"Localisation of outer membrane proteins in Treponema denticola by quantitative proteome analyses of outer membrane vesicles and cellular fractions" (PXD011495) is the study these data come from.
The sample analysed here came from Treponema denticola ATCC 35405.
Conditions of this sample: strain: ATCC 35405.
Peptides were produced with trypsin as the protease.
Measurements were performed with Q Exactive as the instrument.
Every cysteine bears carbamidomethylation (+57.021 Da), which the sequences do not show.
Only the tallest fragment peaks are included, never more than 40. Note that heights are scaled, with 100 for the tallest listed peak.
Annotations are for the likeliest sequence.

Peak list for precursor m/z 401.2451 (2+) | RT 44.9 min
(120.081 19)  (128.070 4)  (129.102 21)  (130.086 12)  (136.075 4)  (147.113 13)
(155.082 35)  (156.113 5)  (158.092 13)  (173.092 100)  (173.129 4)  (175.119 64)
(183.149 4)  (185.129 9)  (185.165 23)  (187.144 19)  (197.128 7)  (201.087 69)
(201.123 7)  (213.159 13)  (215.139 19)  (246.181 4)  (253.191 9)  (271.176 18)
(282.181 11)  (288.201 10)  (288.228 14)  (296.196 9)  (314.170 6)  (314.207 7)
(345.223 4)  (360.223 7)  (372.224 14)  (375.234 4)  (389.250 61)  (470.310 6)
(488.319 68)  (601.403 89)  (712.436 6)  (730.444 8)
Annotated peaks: 175.119: y1 +R, 288.201: y2 +L, 389.250: y3 +T, 488.319: y4 +V, 601.403: y5 +L, 730.444: y6 +E, 201.087: b2 +AE, 314.170: b3 +L, 158.092: y1-NH3, 271.176: y2-NH3, 372.224: y3-NH3, 470.310: y4-H2O, 712.436: y6-H2O, 173.092: a2, 173.129: internal VT-CO, 185.165: internal LV-CO, 187.144: internal TL-CO, 197.128: internal TL-H2O, 201.123: internal VT, 213.159: internal LV, 215.139: internal TL, 296.196: internal LVT-H2O, 314.207: internal LVT
Proposed sequence: AELVTLR (confident, 99%)
Monoisotopic mass: 800.4756 Da; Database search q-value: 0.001; Protein match: TldD/PmbA family protein (TDE_2406, Q73JL2)